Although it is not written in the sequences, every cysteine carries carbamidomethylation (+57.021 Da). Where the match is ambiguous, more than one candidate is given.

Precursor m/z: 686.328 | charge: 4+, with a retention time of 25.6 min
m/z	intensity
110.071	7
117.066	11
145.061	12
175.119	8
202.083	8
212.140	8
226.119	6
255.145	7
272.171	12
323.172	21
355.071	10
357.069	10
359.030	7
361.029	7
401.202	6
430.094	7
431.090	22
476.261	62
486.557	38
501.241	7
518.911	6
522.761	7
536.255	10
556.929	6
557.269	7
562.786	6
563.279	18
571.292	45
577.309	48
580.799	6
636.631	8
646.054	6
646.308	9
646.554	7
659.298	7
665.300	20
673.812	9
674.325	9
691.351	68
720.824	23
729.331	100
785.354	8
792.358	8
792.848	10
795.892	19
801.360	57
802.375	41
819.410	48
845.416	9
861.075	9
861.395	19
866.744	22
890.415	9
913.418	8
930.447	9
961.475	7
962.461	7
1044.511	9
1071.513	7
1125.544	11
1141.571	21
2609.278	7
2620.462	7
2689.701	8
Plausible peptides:
1) GSPDQSHQVTGNHQQPPQQNTGFPR (confidence 90%)
Chemical formula: C114H172N40O40; Calculated mass: 2741.2655 Da; Bonds covered: 9 of 24; Precursor neutral mass: 2741.283 Da; Order not fixed by the main ion series: G1-S2, P3-Q15, P17-Q18, G22-F23
Marked peaks: imm H (110.071), a2 (117.066), b2 (145.061), y1 (175.119), internal QP (226.119), y2-NH3 (255.145), y2 (272.171), internal QPP (323.172), y7-H2O++ (401.202), y4 (476.261), y9++ (522.761), y10++ (571.292), y5 (577.309), y6-NH3 (674.325), y6 (691.351), b15-NH3++ (792.848), b15++ (801.360), y7 (819.410), y23+++ (866.744), y8-NH3 (930.447), y10 (1141.571)

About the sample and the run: The sample was sourced from Homo sapiens. Fragmentation was carried out by HCD.